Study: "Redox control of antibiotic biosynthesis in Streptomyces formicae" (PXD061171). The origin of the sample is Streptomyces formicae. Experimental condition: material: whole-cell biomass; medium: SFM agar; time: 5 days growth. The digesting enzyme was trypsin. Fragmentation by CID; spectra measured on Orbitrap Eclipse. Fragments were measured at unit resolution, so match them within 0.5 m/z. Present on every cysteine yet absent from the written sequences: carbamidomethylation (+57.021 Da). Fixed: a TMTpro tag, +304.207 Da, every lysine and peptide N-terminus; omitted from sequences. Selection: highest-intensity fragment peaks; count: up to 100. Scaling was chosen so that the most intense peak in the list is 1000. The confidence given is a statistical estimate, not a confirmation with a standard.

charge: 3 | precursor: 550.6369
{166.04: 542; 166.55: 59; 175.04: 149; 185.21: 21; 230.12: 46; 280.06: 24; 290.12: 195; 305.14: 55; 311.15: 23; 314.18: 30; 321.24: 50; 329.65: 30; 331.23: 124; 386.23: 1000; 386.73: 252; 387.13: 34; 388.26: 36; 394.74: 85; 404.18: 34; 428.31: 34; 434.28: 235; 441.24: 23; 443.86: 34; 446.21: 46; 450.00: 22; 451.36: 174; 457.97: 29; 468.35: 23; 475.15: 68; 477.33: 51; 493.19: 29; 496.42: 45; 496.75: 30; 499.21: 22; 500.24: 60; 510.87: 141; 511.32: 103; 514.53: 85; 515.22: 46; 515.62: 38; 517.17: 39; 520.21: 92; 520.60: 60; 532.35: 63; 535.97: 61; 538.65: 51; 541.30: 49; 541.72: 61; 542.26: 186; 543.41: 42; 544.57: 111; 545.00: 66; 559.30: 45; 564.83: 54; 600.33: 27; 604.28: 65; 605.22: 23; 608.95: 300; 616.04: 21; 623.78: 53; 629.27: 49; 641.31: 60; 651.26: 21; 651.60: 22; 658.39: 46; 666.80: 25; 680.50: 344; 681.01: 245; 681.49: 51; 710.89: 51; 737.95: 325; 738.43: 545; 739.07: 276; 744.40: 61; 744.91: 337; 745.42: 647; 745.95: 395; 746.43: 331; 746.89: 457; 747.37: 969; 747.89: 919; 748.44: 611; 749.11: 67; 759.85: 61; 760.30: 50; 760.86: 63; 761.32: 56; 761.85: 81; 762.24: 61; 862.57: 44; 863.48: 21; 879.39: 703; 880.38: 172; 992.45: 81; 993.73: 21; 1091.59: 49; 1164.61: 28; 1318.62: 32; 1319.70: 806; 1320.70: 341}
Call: ELGCDLVLDRR, probability 0.99
Mods: only the fixed ones | Formula: C63[13C]7H121N19[15N]2O22S | Theoretical neutral mass: 1648.8891 Da | Precursor error: -0.2 ppm | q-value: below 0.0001 | Source protein: Putative oxidoreductase (KY5_0788c, A0A291Q2T8) | Species: Streptomyces formicae | Neutral mass: 1648.889 Da | Residues whose order the peaks leave open: L2-G3
Assignments:
| m/z | ion |
|---|---|
| 166.04 | y2++ |
| 175.04 | y1 |
| 331.23 | y2 |
| 386.23 | y6++ |
| 428.31 | y3-H2O |
| 434.28 | b1 |
| 443.86 | y7++ |
| 446.21 | y3 |
| 541.30 | y4-H2O |
| 542.26 | y4-NH3 |
| 543.41 | y4-NH3 13C |
| 559.30 | y4 |
| 604.28 | b3 |
| 605.22 | b3 13C |
| 608.95 | y10++ |
| 658.39 | y5 |
| 738.43 | b10++ |
| 879.39 | b5 |
| 880.38 | b5 13C |
| 992.45 | b6 |
| 1091.59 | b7 |
| 1319.70 | b9 |
| 1320.70 | b9 13C |